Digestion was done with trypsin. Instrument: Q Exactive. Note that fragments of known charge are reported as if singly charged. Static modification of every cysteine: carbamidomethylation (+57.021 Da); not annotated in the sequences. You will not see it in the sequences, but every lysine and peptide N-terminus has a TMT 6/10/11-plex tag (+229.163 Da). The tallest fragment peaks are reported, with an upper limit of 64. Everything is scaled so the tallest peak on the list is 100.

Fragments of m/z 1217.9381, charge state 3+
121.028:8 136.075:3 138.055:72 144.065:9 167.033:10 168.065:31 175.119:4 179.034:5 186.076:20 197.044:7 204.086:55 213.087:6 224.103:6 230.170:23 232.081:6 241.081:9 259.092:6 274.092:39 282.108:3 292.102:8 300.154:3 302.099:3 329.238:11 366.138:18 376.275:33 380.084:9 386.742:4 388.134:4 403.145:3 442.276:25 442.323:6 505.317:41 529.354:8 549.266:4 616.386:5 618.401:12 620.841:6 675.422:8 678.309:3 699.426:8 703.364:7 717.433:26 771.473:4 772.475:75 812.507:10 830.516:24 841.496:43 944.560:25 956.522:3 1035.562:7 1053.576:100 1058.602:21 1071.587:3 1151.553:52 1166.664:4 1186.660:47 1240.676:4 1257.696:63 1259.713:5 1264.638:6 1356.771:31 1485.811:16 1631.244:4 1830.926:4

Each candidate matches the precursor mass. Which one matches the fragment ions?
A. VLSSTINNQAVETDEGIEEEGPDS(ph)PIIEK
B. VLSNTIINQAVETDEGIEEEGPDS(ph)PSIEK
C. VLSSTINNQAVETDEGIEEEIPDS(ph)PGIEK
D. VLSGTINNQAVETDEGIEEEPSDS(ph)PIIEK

C (VLSSTINNQAVETDEGIEEEIPDS(ph)PGIEK).

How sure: 99%
Peak annotations:
internal PD	213.087
whole tag	230.170
internal EE-H2O	241.081
internal EE	259.092
internal AVE	300.154
internal DEG	302.099
b(1)	329.238
y(1)	376.275
internal PDS(ph)	380.084
y(5)²⁺	386.742
internal EEE	388.134
internal TDEG	403.145
b(2)	442.323
y(2)	505.317
b(3)	529.354
b(4)	616.386
y(3)	618.401
y(4)	675.422
b(5)-H2O	699.426
b(5)	717.433
y(5)	772.475
b(6)-H2O	812.507
b(6)	830.516
y(6)-H3PO4	841.496
b(7)	944.560
y(7)-H3PO4	956.522
y(8)-H3PO4	1053.576
b(8)	1058.602
y(8)	1151.553
y(9)-H3PO4	1166.664
b(9)	1186.660
b(10)-NH3	1240.676
b(10)	1257.696
y(9)	1264.638
b(11)	1356.771
b(12)	1485.811
b(15)	1830.926